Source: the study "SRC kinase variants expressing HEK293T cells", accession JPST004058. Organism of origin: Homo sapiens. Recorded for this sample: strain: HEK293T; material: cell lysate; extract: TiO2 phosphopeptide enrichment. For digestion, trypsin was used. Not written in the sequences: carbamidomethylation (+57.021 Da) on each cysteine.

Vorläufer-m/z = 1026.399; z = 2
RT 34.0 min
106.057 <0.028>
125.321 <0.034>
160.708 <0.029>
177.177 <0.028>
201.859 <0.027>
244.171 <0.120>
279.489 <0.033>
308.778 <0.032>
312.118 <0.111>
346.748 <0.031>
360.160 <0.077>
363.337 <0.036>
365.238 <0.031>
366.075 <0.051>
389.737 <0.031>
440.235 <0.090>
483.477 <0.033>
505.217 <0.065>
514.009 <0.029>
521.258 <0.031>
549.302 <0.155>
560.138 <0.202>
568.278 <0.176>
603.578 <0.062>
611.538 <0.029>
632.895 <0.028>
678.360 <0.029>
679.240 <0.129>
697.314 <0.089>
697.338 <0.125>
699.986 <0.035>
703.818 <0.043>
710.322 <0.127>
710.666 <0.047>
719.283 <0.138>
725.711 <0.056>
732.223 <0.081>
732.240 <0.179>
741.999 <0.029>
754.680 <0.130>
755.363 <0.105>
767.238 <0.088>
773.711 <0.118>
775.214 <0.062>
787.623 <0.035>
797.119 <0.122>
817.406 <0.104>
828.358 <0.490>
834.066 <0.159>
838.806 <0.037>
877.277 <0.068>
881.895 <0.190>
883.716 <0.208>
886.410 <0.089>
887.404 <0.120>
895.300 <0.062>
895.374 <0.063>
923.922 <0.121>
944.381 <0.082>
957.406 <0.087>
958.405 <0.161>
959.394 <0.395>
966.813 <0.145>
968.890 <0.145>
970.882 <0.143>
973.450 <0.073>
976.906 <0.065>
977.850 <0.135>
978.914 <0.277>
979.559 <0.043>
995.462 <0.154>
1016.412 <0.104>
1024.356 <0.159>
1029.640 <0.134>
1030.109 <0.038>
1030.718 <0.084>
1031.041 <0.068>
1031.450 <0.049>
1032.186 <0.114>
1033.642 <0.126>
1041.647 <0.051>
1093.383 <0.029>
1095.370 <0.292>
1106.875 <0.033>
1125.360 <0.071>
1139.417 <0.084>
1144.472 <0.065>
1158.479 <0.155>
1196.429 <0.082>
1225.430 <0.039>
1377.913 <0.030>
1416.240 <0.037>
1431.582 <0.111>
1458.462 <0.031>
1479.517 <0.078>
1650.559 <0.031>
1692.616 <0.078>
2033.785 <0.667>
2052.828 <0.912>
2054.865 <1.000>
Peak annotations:
360.16 → b3
568.28 → y4
697.31 → y5
732.22 → b5
828.36 → y6
877.28 → b6-H2O
895.30 → b6
957.41 → y7
1024.36 → b7
1095.37 → b8
1431.58 → y11-H2O
1692.62 → y12
Suggested sequence: VMEY[Phospho]EYEAEMEETYR
Certainty: 80%
Alternative assignments: VMEYEY[Phospho]EAEMEETYR, probability 10%
Protein: YLP motif-containing protein 1 (YLPM1, P49750)
Protein positions: 1896-1910
Taxon: Homo sapiens
Neutral mass: 2050.783 Da